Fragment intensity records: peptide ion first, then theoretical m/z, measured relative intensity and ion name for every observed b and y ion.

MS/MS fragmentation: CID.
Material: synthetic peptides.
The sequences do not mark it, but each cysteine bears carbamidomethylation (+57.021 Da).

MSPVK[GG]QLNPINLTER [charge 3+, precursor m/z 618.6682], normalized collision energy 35
219.080	10	b2
304.162	2	y2
393.202	2	b6^2
405.209	8	y3
415.201	15	b4
421.740	62	y7^2
449.744	11	b7^2
478.762	23	y8^2
506.766	20	b8^2
518.293	10	y4
535.304	7	y9^2
555.292	5	b9^2
599.333	15	y10^2
632.336	61	y5
657.339	7	b5
668.856	3	b11^2
720.402	11	y11^2
725.398	5	b12^2
745.420	5	y6
769.936	3	y12^2
775.922	3	b13^2
785.397	7	b6
818.462	100	y13^2
840.443	2	b14^2
842.473	72	y7
861.979	16	y14^2
898.482	8	b7
956.516	18	y8
1012.524	11	b8

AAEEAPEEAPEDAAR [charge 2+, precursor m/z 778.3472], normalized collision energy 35
272.124	2	b3
317.193	1	y3
401.167	5	b4
472.204	20	b5
542.749	8	y10^2
569.257	1	b6
578.267	6	y11^2
658.315	34	y6
698.299	3	b7
707.310	4	y13^2
729.353	18	y7
827.342	10	b8
858.395	5	y8
898.379	20	b9
987.438	2	y9
1084.491	100	y10
1155.528	10	y11
1284.570	2	y12
1381.575	1	b14

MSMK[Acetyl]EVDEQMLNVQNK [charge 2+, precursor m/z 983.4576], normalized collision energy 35
389.214	34	y3
488.283	35	y4
520.226	10	b4
560.736	1	b9^2
602.326	100	y5
626.256	1	b10^2
649.268	14	b5
682.798	1	b11^2
715.410	57	y6
748.337	25	b6
789.354	3	b13^2
808.901	13	y13^2
846.450	60	y7
863.364	26	b7
874.421	19	y14^2
910.405	5	b15^2
917.937	3	y15^2
974.509	47	y8
992.406	7	b8
1103.551	45	y9
1120.465	31	b9
1218.578	90	y10
1251.505	43	b10
1317.647	52	y11
1364.589	67	b11
1446.689	46	y12
1478.632	32	b12
1577.701	74	b13
1616.795	4	y13
1705.759	21	b14
1819.802	8	b15

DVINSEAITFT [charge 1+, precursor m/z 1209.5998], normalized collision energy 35
658.304	5	b6
729.341	19	b7
842.425	61	b8
882.420	3	y8
943.473	48	b9
995.504	3	y9
1090.542	100	b10
1094.573	14	y10

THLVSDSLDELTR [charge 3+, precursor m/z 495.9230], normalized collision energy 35
175.119	10	y1
259.650	9	y4^2
276.167	27	y2
317.164	30	y5^2
352.198	1	b3
370.682	7	b7^2
373.706	9	y6^2
389.251	27	y3
417.222	11	y7^2
427.224	67	b8^2
451.266	9	b4
474.735	10	y8^2
484.738	59	b9^2
518.293	33	y4
538.298	3	b5
549.259	39	b10^2
567.786	2	y10^2
605.801	39	b11^2
624.328	3	y11^2
633.320	100	y5
653.325	5	b6
656.325	22	b12^2
692.857	52	y12^2
740.357	20	b7
746.404	4	y6
853.441	12	b8
968.468	3	b9
1097.511	2	b10

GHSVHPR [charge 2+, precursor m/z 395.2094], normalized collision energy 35
175.119	2	y1
195.088	54	b2
272.172	25	y2
282.120	12	b3
366.699	9	y6^2
381.188	11	b4
409.231	18	y3
508.299	44	y4
518.247	17	b5
595.331	100	y5
615.300	1	b6

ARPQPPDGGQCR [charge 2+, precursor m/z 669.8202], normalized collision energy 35
228.146	5	b2
443.695	10	y8^2
453.257	10	b4
550.310	2	b5
556.251	5	y10^2
577.251	100	y5
582.764	2	b11^2
647.362	3	b6
692.278	4	y6
762.389	94	b7
789.331	2	y7
886.384	17	y8
1004.491	3	b10
1111.495	29	y10
1164.521	2	b11

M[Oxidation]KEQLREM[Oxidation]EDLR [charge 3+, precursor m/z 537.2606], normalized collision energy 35
175.119	2	y1
276.138	2	b2
288.203	48	y2
405.180	1	b3
482.729	4	y7^2
603.301	7	y9^2
661.789	100	b10^2
667.822	12	y10^2
731.870	1	y11^2

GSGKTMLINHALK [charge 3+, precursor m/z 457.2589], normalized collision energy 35
147.113	4	y1
234.650	3	y4^2
260.197	3	y2
291.672	7	y5^2
330.177	2	b4
331.234	5	y3
338.178	2	b7^2
348.214	8	y6^2
394.720	1	b8^2
404.756	5	y7^2
431.225	2	b5
451.742	100	b9^2
468.293	7	y4
470.276	2	y8^2
520.800	10	y9^2
555.790	19	b11^2
562.265	12	b6
582.336	37	y5
584.847	4	y10^2
612.332	27	b12^2
613.358	30	y11^2
656.874	6	y12^2
675.349	30	b7
695.420	16	y6
788.433	3	b8
808.504	3	y7
902.476	2	b9